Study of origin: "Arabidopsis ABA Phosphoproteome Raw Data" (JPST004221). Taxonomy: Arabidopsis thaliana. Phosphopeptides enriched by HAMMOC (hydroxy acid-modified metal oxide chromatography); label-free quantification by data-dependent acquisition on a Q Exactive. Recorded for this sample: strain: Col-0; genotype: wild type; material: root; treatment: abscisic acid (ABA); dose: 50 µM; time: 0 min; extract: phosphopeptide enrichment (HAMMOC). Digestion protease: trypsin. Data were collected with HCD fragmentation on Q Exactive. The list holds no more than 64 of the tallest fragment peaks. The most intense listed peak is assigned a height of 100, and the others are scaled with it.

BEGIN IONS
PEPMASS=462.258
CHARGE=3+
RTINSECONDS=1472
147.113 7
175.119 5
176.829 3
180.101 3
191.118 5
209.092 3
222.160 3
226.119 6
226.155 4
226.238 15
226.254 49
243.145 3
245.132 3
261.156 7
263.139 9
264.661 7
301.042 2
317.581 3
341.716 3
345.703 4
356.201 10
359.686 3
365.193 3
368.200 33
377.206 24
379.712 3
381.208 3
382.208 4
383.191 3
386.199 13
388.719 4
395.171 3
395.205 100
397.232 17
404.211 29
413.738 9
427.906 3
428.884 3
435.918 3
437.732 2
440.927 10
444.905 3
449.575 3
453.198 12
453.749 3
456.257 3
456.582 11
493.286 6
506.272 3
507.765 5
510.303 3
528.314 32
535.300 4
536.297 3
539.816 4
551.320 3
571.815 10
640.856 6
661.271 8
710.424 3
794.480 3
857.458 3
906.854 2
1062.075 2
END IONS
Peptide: NKKPEIM[Oxidation]PGLNK
Confidence in the match: very high, 99%
PTMs: oxidation on M7
Cleavages seen: 7 of 11
Measured neutral mass: 1383.752 Da
Order taken from the database: N1-K2, P4-I6, P8-G9
Fragment assignments:
y(1)	147.113
b(2)-NH3	226.119
b(2)	243.145
y(2)	261.156
y(5)^2	264.661
precursor-CH4SO^3	440.927
precursor-H2O^3	456.257
precursor-NH3^3	456.582
b(9)^2	506.272
y(9)^2	507.765
y(5)	528.314
y(10)-CH4SO^2	539.816
y(10)^2	571.815
b(6)	710.424
b(7)	857.458